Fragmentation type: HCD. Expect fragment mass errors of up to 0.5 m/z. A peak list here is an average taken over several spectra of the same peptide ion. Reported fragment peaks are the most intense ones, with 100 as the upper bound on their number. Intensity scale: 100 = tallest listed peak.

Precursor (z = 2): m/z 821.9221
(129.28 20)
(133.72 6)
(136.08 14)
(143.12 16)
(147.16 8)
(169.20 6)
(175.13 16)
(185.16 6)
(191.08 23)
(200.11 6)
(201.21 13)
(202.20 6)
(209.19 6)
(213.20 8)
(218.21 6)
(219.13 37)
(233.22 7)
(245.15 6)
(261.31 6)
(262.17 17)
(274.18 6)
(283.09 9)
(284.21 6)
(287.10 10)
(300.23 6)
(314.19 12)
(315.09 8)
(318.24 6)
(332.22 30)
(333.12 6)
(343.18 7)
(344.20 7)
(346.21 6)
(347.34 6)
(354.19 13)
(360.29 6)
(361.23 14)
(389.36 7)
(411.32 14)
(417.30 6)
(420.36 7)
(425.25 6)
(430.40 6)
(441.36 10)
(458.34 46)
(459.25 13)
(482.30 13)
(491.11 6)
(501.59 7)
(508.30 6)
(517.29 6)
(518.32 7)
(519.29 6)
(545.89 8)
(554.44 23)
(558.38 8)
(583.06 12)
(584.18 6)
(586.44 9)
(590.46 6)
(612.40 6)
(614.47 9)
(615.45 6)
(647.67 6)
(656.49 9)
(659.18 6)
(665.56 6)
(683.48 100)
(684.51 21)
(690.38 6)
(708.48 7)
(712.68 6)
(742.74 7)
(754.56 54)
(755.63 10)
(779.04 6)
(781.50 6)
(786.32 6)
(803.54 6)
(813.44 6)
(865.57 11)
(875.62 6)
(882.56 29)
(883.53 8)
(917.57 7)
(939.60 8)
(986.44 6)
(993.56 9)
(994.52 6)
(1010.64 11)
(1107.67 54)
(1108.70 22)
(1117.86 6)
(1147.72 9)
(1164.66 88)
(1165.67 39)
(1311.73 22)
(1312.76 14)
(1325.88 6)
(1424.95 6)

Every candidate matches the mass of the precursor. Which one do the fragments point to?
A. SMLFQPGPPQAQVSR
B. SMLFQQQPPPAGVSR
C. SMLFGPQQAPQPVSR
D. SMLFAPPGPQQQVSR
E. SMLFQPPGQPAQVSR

C, SMLFGPQQAPQPVSR.

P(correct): 99%
Ion assignments: y1 (175.13) | y2 (262.17) | y3 (361.23) | y4 (458.34) | y5 (586.44) | y6 (683.48) | y7 (754.56) | y8 (882.56) | y9 (1010.64) | y10 (1107.67) | y10++ (554.44) | y11 (1164.66) | y11++ (583.06) | y12 (1311.73) | y12++ (656.49) | y13 (1424.95) | b2 (219.13) | b3 (332.22) | y2-NH3 (245.15) | y3-H2O (343.18) | y4-NH3 (441.36) | y8-NH3 (865.57) | y9-NH3 (993.56) | y11-NH3 (1147.72) | b2-H2O (201.21) | b3-H2O (314.19) | b5-H2O (518.32) | a2 (191.08) | a5 (508.30) | y4 M+1 (459.25) | y6 M+1 (684.51) | y7 M+1 (755.63) | y8 M+1 (883.53) | y9-NH3 M+1 (994.52) | y10 M+1 (1108.70) | y11 M+1 (1165.67) | y12 M+1 (1312.76)